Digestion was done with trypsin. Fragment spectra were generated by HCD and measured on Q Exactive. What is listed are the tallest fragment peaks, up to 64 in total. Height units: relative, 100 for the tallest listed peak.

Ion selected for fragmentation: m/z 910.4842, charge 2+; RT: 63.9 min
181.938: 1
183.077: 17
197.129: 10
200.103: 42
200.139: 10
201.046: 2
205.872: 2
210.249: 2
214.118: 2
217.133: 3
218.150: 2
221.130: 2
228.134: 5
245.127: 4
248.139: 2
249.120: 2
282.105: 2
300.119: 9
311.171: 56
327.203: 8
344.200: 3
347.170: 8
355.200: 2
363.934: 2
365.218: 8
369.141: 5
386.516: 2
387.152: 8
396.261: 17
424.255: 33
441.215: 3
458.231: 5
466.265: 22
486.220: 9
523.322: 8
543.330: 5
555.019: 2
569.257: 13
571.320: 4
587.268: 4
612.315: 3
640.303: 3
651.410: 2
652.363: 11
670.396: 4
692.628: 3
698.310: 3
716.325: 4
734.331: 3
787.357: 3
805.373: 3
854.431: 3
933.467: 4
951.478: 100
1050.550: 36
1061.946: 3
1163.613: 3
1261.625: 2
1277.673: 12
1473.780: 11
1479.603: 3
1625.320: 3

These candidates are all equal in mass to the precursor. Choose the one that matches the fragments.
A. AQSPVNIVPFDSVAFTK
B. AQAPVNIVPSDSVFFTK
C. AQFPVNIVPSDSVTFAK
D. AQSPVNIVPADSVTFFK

C, that is, AQFPVNIVPSDSVTFAK. Matched fragment ions of the b and y series: 3 for A, 1 for B, 12 for C and 1 for D.

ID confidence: firm
Annotation:
218.150,y2
365.218,y3
466.265,y4
652.363,y6
854.431,y8
951.478,y9
1050.550,y10
1163.613,y11
1277.673,y12
1473.780,y14
200.103,b2
347.170,b3
200.139,y2-H2O
933.467,y9-H2O
183.077,b2-NH3
640.303,b6-NH3
197.129,int. PV
214.118,int. VN
217.133,int. FP-CO
228.134,int. NI
245.127,int. FP
300.119,int. PSD
311.171,int. PVN
327.203,int. VNI
387.152,int. PSDS
424.255,int. PVNI
486.220,int. PSDSV
523.322,int. PVNIV
587.268,int. PSDSVT